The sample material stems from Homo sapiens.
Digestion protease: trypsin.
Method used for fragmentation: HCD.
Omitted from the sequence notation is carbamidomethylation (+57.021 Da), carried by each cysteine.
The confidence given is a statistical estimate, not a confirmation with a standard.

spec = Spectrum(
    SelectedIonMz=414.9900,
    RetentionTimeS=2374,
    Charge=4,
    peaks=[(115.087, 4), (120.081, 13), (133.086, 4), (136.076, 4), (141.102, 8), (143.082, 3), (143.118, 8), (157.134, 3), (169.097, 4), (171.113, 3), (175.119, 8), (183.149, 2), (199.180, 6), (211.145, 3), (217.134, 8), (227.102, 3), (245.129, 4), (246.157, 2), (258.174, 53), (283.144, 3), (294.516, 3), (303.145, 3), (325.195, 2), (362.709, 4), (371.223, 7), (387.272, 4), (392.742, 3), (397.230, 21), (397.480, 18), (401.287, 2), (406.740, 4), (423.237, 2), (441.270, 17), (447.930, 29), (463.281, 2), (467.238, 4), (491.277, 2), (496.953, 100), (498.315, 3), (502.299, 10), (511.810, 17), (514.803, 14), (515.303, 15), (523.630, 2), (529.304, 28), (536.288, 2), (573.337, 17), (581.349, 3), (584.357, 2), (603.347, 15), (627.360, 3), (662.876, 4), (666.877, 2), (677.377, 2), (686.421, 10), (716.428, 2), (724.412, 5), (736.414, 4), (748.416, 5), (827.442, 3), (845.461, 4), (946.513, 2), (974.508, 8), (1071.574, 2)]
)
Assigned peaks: {"immonium F": 120.081, "immonium Y": 136.076, "a2": 141.102, "b2": 169.097, "y1": 175.119, "PL-CO internal": 183.149, "PL internal": 211.145, "PF-CO internal": 217.134, "PE internal": 227.102, "PF internal": 245.129, "y2": 246.157, "y4 2+": 258.174, "y6-NH3 2+": 362.709, "y6 2+": 371.223, "y13 4+": 397.230, "y13 4+ 13C": 397.480, "y7 2+": 406.740, "b7 2+": 423.237, "y11 3+": 447.930, "y8 2+": 463.281, "FYR internal": 467.238, "y12 3+": 496.953, "y4-NH3": 498.315, "y9 2+": 511.810, "y13 3+": 529.304, "y10-NH3 2+": 581.349, "y5-NH3": 627.360, "y11-NH3 2+": 662.876, "y6-NH3": 724.412, "y12-NH3 2+": 736.414, "b7": 845.461}
Peptide: APFYRPLAPELRAR [almost certain, 99%]
Elemental formula: C77H121N23O18; Mass error: +3.0 ppm; Matched intensity: 67%; Order not fixed by the main ion series: Y4-R5, P9-E10, L11-R12